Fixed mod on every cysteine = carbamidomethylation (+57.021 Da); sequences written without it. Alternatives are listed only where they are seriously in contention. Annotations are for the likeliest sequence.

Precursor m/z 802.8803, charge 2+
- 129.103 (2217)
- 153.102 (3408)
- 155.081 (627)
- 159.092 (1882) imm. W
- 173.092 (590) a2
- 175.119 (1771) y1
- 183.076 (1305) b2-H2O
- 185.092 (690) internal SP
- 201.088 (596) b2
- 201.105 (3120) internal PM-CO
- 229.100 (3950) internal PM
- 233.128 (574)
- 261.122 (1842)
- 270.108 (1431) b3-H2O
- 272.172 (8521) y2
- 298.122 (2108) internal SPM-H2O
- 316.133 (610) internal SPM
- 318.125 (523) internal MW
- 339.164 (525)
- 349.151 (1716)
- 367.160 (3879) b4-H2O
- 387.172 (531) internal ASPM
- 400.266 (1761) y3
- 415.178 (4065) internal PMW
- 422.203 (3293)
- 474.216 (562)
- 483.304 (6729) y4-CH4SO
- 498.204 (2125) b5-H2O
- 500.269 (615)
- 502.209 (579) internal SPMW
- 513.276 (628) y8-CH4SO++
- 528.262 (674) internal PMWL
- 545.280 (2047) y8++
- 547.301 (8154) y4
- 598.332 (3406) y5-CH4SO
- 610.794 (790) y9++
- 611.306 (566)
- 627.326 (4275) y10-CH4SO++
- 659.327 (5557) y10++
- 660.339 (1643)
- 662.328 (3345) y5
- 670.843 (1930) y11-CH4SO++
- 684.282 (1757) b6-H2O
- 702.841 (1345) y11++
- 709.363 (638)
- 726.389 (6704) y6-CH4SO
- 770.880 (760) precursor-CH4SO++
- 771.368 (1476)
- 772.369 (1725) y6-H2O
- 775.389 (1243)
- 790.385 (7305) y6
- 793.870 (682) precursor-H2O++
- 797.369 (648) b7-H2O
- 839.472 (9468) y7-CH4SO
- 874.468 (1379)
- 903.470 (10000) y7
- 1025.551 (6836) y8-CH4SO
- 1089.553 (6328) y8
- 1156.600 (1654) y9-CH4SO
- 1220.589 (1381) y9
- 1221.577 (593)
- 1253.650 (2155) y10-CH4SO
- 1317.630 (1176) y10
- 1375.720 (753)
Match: EASPMWLQDM(+15.99)KPR
Certainty: 99%
PTMs: oxidation on M10; Chemical formula: C69H109N19O21S2; Calculated monoisotopic mass: 1603.7487 Da; Precursor mass error: -1.6 ppm; Explained intensity: 85%; Source protein: V-set and transmembrane domain-containing protein 2A (VSTM2A, Q8TAG5); Organism: Homo sapiens; Observed mass: 1603.746 Da

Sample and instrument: Sample origin: Homo sapiens. Ions fragmented via HCD.